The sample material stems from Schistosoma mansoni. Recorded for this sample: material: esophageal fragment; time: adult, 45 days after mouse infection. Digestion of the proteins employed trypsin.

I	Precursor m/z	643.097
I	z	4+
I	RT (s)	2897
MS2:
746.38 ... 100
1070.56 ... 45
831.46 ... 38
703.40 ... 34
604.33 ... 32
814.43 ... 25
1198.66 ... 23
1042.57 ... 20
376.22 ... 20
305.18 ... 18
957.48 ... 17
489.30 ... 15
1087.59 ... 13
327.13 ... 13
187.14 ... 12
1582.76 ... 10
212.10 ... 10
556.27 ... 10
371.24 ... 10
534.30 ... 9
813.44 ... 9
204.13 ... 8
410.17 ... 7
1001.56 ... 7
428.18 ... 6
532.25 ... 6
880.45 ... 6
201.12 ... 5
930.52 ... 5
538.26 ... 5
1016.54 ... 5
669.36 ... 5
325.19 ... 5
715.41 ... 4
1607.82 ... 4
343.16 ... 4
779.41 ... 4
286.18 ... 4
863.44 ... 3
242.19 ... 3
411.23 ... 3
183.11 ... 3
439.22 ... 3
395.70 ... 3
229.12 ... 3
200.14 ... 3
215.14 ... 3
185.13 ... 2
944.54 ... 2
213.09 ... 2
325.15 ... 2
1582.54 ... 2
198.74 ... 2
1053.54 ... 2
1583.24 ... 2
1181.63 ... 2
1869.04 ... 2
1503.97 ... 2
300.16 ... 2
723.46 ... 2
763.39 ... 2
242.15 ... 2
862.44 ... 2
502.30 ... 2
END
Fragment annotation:
m/z 204.13: y2
m/z 305.18: y3
m/z 376.22: y4
m/z 489.30: y5
m/z 604.33: y6
m/z 703.40: y7
m/z 831.46: y8
m/z 944.54: y9
m/z 215.14: b2
m/z 371.24: b3
m/z 534.30: b4
m/z 746.38: b6
m/z 957.48: b8
m/z 1070.56: b9
m/z 1198.66: b10
m/z 813.44: y8-H2O
m/z 814.43: y8-NH3
m/z 1053.54: b9-NH3
m/z 1181.63: b10-NH3
m/z 1607.82: b14-H2O
m/z 187.14: a2
m/z 1042.57: a9
m/z 185.13: int(IA)
m/z 201.12: int(DI-CO)
m/z 212.10: int(PN)
m/z 213.09: int(PD)
m/z 229.12: int(DI)
m/z 242.15: int(IQ)
m/z 242.19: int(IK)
m/z 300.16: int(DIA)
m/z 325.19: int(PNI)
m/z 327.13: int(DPN)
m/z 343.16: int(QVD)
m/z 428.18: int(PNDT)
m/z 532.25: int(RYPD)
Best match: TIRYPDPNIKPNDTIQVDIATGK - 0.99
Formula: C113H185N31O37; Monoisotopic mass: 2568.3548 Da; Matched intensity: 81%; Bonds covered: 15 of 22; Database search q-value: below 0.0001; Observed mass: 2568.359 Da
Probably mixed in: TAIAVDTIINQK (2+), giving b3 286.18, y4 502.30, y8 930.52, y9 1001.56